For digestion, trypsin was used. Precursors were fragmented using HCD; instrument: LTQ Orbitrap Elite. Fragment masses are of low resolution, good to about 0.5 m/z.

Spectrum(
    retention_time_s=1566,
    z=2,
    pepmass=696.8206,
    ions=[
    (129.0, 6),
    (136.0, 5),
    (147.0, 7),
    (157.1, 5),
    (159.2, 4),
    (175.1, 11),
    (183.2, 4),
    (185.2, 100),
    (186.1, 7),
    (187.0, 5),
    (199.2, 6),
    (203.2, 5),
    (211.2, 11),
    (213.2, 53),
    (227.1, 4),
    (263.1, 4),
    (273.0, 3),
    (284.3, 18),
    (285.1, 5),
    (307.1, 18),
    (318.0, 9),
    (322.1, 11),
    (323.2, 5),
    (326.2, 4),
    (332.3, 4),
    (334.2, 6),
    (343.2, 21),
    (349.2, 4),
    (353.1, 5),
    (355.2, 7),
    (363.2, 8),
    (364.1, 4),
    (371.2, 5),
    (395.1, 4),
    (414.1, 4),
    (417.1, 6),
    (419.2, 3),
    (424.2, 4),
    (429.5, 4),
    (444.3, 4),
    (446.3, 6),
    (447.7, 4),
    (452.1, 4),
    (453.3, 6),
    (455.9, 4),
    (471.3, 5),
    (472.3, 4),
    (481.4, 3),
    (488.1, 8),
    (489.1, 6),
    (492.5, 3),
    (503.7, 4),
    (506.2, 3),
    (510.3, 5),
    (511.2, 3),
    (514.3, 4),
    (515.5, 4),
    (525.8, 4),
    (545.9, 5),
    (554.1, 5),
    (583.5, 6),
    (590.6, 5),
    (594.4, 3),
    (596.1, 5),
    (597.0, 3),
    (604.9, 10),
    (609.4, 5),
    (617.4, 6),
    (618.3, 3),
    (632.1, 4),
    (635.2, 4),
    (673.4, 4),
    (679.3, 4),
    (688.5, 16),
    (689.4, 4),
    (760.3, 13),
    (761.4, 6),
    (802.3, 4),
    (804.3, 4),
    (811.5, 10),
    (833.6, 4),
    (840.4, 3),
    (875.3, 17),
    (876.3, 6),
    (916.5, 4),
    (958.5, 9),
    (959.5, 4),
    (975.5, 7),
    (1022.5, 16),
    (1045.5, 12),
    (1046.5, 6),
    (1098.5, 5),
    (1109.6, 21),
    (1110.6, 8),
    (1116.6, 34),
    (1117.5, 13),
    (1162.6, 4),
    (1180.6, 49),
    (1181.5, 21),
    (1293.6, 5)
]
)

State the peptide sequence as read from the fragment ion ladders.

The 2+ precursor ion, m/z 696.8206, has neutral mass 1391.627 Da.

Take water plus a proton (19.018) as the start and read the y series from the C-terminus:
y? 363.2: +344.2 = a stretch of undetermined residues
y? 510.3: +147.1 = maybe F, or M(+15.99)
y? 673.4: +163.1 = Y
y? 760.3: +86.9 = S
y? 875.3: +115.0 = D
y? 1022.5: +147.2 = F
y? 1109.6: +87.1 = S
y? 1180.6: +71.0 = A
y? 1293.6: +113.0 = L/I
Last y ion to MH+: 99.0 = V

b ladder as read from the N-terminus, with a proton (1.007) as the base:
b2 213.2: +212.2 = possibly D + P, or L/I + V
b3 284.3: +71.1 = A
b4 371.2: +86.9 = S
b? 1117.5: +746.3 = a stretch of undetermined residues
From the last b ion to the whole peptide (MH+, less water): 257.1 = possibly A + W, or E + K/Q, or R + T

The complement of y 363.2 lies 87.1 from b 1117.5: S

That gives VLASFDSY[gap 147.1]S[gap 257.1]; these steps do not settle the rest. Each L may be isoleucine.

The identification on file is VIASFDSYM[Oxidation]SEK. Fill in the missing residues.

147.1: M[Oxidation], 147.035 by calculation
257.1: EK, 257.138 by calculation
Peptide mass: 1391.628 Da (calculated).

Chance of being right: 0.99
Assignments: 136.0 (Y immonium), 185.2 (a2+), 213.2 (b2+), 284.3 (b3+), 343.2 (a4+), 363.2 (y3+), 371.2 (b4+), 510.3 (y4+), 673.4 (y5+), 760.3 (y6+), 761.4 (y6+ isotope), 875.3 (y7+), 876.3 (y7+ isotope), 1022.5 (y8+), 1109.6 (y9+), 1110.6 (y9+ isotope), 1117.5 (b10+), 1162.6 (y10-H2O+), 1180.6 (y10+), 1181.5 (y10+ isotope), 1293.6 (y11+)